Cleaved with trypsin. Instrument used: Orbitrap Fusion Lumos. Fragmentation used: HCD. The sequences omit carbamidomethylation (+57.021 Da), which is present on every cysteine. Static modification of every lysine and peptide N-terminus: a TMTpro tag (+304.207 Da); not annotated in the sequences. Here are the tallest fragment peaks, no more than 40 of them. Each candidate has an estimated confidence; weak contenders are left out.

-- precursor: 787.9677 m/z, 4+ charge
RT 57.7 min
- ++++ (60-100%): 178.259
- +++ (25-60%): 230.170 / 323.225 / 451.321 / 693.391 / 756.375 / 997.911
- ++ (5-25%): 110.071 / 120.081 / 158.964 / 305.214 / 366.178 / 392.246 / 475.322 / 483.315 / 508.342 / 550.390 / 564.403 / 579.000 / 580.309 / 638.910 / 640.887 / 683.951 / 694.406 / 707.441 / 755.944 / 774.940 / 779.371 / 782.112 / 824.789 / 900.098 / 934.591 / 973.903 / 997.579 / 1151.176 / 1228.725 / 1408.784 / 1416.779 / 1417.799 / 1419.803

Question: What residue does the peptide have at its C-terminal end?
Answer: The residue is lysine (K).

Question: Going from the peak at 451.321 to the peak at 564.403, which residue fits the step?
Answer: Gap 113.082: leucine or isoleucine (L/I), residue mass 113.084.

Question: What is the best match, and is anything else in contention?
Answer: SMGLPTSDEQKKQEILK
Reliability: very strong, 99%

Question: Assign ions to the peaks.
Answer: {"tag ion": 305.214, "b1": 392.246, "y1": 451.321, "y2": 564.403, "b3": 580.309, "y6 2+": 683.951, "b4": 693.391, "b14 3+": 824.789, "y7 2+": 900.098, "y5": 934.591, "y13 2+": 1228.725}

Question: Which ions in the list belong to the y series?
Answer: y1, y2, y5, y6, y7 and y13.